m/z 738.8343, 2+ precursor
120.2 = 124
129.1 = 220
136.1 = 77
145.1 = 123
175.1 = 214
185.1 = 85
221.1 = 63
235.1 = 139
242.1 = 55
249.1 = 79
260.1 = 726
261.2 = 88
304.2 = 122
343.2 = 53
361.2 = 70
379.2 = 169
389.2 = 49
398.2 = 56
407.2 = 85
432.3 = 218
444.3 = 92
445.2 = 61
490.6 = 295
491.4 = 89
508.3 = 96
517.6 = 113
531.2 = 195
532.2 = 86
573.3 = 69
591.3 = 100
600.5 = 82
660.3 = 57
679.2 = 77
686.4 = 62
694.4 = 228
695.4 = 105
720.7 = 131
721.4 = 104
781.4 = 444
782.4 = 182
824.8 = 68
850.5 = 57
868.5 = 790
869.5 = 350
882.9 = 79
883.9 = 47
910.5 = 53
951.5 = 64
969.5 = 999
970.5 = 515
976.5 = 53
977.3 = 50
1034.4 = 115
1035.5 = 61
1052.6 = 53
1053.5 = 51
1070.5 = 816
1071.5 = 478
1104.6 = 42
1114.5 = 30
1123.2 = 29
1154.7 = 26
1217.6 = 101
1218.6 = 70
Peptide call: SGDFTTSSYVQER
Assignment confidence: 99%
Calculated mass: 1475.6529 Da; Mass error: +0.8 ppm; Explained intensity: 75%; Bonds covered: 11 of 12; Precursor neutral mass: 1475.654 Da; Order not shown by the fragments: S1-G2
Fragment matches: 175.1 (y1), 304.2 (y2), 432.3 (y3), 531.2 (y4), 694.4 (y5), 781.4 (y6), 868.5 (y7), 969.5 (y8), 1070.5 (y9), 1217.6 (y10), 145.1 (b2), 260.1 (b3), 407.2 (b4), 508.3 (b5), 850.5 (y7-H2O), 951.5 (y8-H2O), 1052.6 (y9-H2O), 600.5 (y10-H2O^2+), 686.4 (y12-H2O^2+), 242.1 (b3-H2O), 389.2 (b4-H2O), 591.3 (b6-H2O), 379.2 (a4), 120.2 (immonium F), 136.1 (immonium Y), 532.2 (y4 isotope), 695.4 (y5 isotope), 782.4 (y6 isotope), 869.5 (y7 isotope), 970.5 (y8 isotope), 1071.5 (y9 isotope), 1218.6 (y10 isotope)

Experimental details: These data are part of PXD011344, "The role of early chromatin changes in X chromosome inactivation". In terms of species, the sample is from Mus musculus. Peptides were produced with trypsin as the protease. For these measurements the instrument was Orbitrap Fusion and fragmentation was done by HCD. MS2 resolution: low (0.5 m/z tolerance).